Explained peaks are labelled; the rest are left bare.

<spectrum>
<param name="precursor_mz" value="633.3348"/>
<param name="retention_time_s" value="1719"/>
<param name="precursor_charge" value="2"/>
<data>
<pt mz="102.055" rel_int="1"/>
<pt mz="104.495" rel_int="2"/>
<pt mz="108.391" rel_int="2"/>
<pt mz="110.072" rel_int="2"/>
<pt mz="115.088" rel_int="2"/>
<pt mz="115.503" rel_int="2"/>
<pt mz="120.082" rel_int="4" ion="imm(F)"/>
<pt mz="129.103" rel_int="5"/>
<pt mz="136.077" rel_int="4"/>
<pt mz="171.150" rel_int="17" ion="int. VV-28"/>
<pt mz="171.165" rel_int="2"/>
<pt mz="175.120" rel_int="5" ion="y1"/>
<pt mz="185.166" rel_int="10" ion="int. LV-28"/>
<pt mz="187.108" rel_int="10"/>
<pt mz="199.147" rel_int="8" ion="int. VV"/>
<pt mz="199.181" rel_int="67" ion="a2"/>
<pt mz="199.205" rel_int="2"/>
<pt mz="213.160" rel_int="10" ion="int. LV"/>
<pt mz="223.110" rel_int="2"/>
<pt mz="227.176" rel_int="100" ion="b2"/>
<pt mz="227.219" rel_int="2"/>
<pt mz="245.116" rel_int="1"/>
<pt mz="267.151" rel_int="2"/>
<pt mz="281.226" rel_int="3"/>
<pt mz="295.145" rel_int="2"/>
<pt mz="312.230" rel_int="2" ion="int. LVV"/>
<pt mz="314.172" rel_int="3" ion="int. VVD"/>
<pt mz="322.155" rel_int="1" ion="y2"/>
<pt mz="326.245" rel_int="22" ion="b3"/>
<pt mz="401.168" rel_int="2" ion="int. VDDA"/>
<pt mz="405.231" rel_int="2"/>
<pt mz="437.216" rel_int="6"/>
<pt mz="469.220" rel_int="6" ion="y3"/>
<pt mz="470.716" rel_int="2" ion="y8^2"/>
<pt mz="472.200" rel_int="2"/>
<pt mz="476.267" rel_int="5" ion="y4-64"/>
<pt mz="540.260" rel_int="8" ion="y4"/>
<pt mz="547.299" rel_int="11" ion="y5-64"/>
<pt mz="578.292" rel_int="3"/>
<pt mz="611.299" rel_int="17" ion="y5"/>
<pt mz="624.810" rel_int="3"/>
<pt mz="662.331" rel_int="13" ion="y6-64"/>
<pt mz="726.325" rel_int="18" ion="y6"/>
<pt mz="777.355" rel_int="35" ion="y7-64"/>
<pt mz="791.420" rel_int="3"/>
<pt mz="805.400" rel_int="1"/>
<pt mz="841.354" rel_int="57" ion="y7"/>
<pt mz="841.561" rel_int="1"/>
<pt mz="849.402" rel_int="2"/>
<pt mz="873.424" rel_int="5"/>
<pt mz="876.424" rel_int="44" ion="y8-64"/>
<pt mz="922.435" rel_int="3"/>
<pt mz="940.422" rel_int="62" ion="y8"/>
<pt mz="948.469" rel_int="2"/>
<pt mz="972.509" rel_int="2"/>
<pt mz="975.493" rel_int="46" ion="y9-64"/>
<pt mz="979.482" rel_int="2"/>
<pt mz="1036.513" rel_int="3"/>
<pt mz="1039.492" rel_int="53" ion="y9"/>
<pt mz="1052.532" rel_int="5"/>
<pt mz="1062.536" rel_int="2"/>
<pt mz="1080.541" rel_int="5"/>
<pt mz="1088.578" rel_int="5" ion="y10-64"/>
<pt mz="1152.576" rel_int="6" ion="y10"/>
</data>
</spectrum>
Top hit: ILVVDDAAFM[+15.9949]R (firm, 99%)
Formula: C56H92N14O17S; Calculated monoisotopic mass: 1264.6486 Da; Explained intensity: 87%; Backbone bonds with an ion: 10 of 10; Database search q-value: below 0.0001

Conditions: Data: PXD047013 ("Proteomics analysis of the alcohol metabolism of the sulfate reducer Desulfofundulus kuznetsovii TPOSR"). Source organism: Desulfofundulus sp. TPOSR. Recorded for this sample: strain: TPOSR (DSM 110707); genome: GCF_011393055.1; material: cells; treatment: lactate (20 mM) as electron donor; time: mid-exponential phase. Digestion protease: trypsin. Instrument: Orbitrap Exploris 480 (fragmentation by HCD).